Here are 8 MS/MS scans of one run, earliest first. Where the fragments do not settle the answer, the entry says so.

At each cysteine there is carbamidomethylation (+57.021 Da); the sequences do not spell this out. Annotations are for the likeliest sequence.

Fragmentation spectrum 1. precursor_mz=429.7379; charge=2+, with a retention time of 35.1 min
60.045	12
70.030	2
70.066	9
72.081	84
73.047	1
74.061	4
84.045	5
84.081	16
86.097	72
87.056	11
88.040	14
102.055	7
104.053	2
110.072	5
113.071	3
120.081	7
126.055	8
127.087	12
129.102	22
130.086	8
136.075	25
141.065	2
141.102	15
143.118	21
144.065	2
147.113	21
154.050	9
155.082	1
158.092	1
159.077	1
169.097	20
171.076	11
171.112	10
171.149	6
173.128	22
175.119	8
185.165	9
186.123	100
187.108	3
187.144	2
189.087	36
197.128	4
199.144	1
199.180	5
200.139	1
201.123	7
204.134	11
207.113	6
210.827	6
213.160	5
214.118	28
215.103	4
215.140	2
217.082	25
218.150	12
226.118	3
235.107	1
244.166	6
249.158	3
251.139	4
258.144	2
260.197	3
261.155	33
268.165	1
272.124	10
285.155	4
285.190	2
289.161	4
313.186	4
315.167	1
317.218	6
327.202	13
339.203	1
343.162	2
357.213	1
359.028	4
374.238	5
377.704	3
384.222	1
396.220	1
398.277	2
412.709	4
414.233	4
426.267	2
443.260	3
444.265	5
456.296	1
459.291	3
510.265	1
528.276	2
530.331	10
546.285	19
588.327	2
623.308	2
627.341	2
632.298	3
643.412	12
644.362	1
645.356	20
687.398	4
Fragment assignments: 72.081: immonium V, 84.081: immonium K-NH3, 86.097: immonium L/I, 87.056: a_1+, 88.040: immonium D, 129.102: y_1-H2O+, 130.086: y_1-NH3+, 143.118: int(GL-CO), 147.113: y_1+, 171.112: int(GL), 171.149: int(VV-CO), 186.123: a_2+, 187.108: y_2-NH3+, 199.144: int(VV), 204.134: y_2+, 214.118: b_2+, 215.103: int(VD), 261.155: y_3+, 272.124: int(VDG), 285.155: int(GLGG), 285.190: a_3+, 313.186: b_3+, 343.162: int(DGLG), 357.213: y_4-NH3+, 374.238: y_4+, 414.233: y_5-NH3+, 528.276: y_6-H2O+, 546.285: y_6+, 627.341: y_7-H2O+, 645.356: y_7+
Suggested sequence: NVVDGLGGK, very likely, 85% or none of these, long shot, 15%

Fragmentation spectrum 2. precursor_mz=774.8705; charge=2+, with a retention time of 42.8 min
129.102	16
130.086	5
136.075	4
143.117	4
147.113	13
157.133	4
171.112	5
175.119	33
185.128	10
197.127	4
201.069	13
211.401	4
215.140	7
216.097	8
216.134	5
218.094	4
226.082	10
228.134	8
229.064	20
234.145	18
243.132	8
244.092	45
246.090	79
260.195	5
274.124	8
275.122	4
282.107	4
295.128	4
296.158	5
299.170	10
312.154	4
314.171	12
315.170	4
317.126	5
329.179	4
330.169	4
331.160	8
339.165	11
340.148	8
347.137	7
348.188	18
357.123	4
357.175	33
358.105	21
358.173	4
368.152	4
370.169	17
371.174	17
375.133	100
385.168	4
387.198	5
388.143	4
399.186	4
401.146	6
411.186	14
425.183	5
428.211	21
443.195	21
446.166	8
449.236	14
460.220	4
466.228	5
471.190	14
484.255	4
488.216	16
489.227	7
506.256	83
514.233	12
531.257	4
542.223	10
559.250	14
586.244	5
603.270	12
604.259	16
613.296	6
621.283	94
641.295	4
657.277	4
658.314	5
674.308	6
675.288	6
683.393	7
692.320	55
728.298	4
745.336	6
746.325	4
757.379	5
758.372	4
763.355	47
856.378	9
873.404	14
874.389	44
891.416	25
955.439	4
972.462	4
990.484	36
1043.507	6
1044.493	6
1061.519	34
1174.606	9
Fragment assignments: 129.102: y_1-H2O+, 130.086: y_1-NH3+, 136.075: immonium Y, 147.113: y_1+, 216.097: a_2+, 216.134: y_2-H2O+, 226.082: b_2-H2O+, 234.145: y_2+, 244.092: b_2+, 296.158: int(LAE-H2O), 314.171: int(LAE), 347.137: a_3+, 357.123: b_3-H2O+, 358.105: b_3-NH3+, 375.133: b_3+, 460.220: a_4+, 471.190: b_4-NH3+, 488.216: b_4+, 531.257: a_5+, 542.223: b_5-NH3+, 559.250: b_5+, 990.484: y_8+, 1043.507: y_9-H2O+, 1044.493: y_9-NH3+, 1061.519: y_9+, 1174.606: y_10+
Suggested sequence: NEMLAEYFFGLSK, likely, 65% or none of these, long shot, 35%

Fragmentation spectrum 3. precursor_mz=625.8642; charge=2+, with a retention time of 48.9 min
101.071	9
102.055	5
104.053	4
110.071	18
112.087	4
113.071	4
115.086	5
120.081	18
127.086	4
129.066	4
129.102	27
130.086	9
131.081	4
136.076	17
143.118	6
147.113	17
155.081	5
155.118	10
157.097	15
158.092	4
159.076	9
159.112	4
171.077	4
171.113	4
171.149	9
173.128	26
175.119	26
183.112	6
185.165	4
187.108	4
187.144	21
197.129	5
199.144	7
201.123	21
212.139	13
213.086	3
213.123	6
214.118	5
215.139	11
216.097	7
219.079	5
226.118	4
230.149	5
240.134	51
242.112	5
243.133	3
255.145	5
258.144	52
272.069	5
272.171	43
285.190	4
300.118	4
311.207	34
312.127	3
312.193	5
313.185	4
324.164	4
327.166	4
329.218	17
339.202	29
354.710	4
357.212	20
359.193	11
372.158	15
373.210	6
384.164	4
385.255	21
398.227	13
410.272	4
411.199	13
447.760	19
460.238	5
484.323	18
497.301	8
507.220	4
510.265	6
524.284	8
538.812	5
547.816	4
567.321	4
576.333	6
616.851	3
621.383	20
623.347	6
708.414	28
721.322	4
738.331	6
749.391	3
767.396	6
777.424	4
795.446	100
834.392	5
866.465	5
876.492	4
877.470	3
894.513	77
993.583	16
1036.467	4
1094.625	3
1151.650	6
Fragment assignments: nothing assigned
Suggested sequence: unassigned

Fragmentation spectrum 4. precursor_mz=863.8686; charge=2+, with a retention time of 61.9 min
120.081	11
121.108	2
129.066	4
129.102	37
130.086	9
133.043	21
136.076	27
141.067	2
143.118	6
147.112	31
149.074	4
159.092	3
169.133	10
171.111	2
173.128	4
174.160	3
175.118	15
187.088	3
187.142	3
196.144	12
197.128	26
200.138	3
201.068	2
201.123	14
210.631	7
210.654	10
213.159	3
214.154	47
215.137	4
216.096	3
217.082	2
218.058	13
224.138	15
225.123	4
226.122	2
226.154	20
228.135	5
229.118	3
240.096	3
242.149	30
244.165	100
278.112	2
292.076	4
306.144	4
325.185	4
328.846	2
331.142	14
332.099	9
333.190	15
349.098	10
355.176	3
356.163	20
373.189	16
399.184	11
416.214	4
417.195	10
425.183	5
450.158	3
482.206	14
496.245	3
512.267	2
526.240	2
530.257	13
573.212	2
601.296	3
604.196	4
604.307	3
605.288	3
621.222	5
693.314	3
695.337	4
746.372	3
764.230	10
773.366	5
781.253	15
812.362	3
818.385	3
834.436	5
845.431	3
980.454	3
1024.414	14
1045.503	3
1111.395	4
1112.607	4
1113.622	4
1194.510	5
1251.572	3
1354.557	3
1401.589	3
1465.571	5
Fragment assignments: nothing assigned
Suggested sequence: none found

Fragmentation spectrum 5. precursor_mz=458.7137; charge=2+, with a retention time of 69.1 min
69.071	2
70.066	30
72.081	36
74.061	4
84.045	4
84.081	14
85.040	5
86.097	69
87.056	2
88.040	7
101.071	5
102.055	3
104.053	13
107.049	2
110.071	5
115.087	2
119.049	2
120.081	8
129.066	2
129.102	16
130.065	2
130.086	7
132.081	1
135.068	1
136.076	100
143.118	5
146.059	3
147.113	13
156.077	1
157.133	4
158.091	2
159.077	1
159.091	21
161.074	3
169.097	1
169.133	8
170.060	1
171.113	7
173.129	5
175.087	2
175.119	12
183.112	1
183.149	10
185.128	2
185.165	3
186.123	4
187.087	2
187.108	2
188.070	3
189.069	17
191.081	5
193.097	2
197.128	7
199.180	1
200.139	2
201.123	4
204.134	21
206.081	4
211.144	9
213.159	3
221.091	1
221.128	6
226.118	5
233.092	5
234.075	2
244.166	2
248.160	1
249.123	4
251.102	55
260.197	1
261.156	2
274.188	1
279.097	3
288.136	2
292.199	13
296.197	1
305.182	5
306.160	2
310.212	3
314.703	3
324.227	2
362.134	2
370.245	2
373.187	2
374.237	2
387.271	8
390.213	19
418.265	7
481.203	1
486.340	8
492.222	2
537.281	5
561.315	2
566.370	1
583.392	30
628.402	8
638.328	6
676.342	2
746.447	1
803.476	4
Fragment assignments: 74.061: immonium T, 84.081: immonium K-NH3, 88.040: a_1+, 120.081: immonium F, 129.102: y_1-H2O+, 130.086: y_1-NH3+, 136.076: immonium Y, 147.113: y_1+, 159.091: immonium W, 186.123: y_2-H2O+, 187.108: y_2-NH3+, 204.134: y_2+, 251.102: a_2+, 279.097: b_2+, 362.134: b_3-H2O+, 373.187: y_3-NH3+, 390.213: y_3+, 492.222: int(TFWG), 537.281: y_4+, 638.328: y_5+
Suggested sequence: DYTFWGK, likely, 80% or none of these, long shot, 20%

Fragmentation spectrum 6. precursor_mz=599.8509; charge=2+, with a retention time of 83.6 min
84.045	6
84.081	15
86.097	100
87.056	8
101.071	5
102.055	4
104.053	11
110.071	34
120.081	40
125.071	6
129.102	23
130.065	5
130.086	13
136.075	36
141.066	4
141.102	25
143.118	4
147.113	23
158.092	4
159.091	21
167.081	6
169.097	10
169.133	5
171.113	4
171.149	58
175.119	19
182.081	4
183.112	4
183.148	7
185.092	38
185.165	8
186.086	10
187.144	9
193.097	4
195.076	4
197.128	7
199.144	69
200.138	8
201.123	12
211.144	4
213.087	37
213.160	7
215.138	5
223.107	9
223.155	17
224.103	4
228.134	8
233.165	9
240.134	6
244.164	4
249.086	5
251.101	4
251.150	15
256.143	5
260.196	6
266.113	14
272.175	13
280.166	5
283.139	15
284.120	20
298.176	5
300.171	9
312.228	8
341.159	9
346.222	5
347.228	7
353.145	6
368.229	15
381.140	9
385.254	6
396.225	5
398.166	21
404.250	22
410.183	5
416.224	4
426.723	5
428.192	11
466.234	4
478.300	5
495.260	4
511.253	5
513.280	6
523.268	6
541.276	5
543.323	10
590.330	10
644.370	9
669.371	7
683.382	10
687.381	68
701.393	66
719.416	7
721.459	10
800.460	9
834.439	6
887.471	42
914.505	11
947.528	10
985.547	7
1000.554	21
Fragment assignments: 86.097: immonium L/I, 158.092: y_1-NH3+, 159.091: immonium W, 171.149: a_2+, 175.119: y_1+, 199.144: b_2+, 312.228: b_3+, 368.229: y_3-NH3+, 385.254: y_3+, 543.323: y_5+, 644.370: y_6+, 683.382: y_7-H2O+, 701.393: y_7+, 887.471: y_8+, 1000.554: y_9+
Suggested sequence: VVLWGTGTPLR, near certain, 98%

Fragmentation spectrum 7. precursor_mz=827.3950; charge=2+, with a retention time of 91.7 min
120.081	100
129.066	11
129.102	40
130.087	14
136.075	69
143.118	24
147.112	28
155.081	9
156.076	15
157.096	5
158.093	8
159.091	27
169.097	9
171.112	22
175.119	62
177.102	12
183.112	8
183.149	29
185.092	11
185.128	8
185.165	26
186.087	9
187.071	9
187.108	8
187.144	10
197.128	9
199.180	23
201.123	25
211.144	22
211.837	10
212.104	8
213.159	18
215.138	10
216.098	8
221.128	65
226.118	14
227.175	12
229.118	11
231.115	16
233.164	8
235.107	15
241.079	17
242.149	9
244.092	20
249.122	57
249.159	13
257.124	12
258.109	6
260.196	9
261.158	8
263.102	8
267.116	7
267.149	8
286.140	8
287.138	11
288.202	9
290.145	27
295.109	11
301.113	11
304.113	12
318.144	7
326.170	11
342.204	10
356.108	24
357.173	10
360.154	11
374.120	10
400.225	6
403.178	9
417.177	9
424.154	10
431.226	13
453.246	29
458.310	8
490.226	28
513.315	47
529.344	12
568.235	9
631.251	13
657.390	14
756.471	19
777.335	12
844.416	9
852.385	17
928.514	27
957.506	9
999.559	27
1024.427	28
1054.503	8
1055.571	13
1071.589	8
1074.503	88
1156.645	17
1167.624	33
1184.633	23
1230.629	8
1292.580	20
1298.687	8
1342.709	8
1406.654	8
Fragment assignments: 120.081: immonium F, 158.093: y_1-NH3+, 175.119: y_1+, 221.128: a_2+, 231.115: b_2-H2O+, 249.122: b_2+, 258.109: int(ADA), 290.145: y_2+, 431.226: b_4-H2O+, 490.226: y_4+, 777.335: y_7+, 1074.503: y_10+, 1292.580: y_12+
Suggested sequence: TFISMPSLTADAEDR, very likely, 85% or none of these, long shot, 15%

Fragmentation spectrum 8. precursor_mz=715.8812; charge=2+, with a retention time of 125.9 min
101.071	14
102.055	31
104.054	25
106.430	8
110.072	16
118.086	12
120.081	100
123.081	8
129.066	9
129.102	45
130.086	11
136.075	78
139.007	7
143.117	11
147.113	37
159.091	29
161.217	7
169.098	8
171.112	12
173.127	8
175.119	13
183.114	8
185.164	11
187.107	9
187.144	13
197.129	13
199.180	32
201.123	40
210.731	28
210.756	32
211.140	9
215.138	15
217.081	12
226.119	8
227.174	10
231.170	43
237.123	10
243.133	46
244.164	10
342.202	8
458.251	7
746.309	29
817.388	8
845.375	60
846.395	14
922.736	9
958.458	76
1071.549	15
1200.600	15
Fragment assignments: 102.055: immonium E, 104.054: immonium M, 118.086: y_1+, 169.098: b_2-NH3+, 231.170: y_2+, 342.202: y_3-H2O+, 746.309: b_7+, 817.388: a_8+, 845.375: b_8+, 958.458: b_9+, 1071.549: b_10+, 1200.600: b_11+
Suggested sequence: KGDNAMEVLLELV, very likely, 95%

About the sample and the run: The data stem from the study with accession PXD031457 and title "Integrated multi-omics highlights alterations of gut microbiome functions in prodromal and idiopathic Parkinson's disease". Conditions of this sample: organism: human gut metagenome; material: feces. Digest: trypsin. Note that the instrument was Q Exactive HF.